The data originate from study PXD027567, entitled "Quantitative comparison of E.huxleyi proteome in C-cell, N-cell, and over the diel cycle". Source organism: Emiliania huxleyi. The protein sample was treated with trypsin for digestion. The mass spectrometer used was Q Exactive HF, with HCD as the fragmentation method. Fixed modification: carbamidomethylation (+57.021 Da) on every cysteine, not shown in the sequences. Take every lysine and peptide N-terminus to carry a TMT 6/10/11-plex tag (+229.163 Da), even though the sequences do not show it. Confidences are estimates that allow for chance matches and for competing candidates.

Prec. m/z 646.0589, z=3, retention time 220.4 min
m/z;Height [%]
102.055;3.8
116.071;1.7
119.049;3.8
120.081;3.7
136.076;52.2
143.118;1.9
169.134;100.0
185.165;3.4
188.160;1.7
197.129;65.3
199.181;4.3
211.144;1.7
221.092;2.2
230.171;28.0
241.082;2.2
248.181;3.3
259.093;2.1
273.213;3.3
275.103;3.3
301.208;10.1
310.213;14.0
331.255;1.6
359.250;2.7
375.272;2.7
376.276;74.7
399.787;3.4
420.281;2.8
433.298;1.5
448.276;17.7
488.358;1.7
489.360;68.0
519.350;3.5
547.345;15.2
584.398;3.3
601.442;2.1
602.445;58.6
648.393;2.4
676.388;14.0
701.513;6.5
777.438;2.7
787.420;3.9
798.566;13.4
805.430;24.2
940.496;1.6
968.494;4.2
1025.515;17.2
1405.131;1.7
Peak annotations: 102.055 is immonium E, 120.081 is immonium F, 136.076 is immonium Y, 169.134 is int. PV-CO, 197.129 is int. PV, 211.144 is int. LP, 221.092 is int. YG, 230.171 is cleaved tag, 241.082 is int. EE-H2O, 259.093 is int. EE, 273.213 is a1, 301.208 is b1, 310.213 is int. LPV, 359.250 is y1-NH3, 376.276 is y1, 399.787 is y5++, 420.281 is a2, 448.276 is b2, 489.360 is y2, 519.350 is a3, 547.345 is b3, 602.445 is y3, 648.393 is a4, 676.388 is b4, 701.513 is y4, 777.438 is a5, 787.420 is b5-H2O, 798.566 is y5, 805.430 is b5, 940.496 is a6, 968.494 is b6, 1025.515 is b7
Possible peptides:
  AFVEEYGLPVIIK, 99%
Modifications: only the fixed ones; Elemental formula: C88[13C]8H152N16[15N]2O23; Monoisotopic mass: 1935.1487 Da; Error: +3.2 ppm; Share of listed intensity explained: 94%; Backbone bonds with an ion: 12 of 12; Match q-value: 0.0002; Observed mass: 1935.155 Da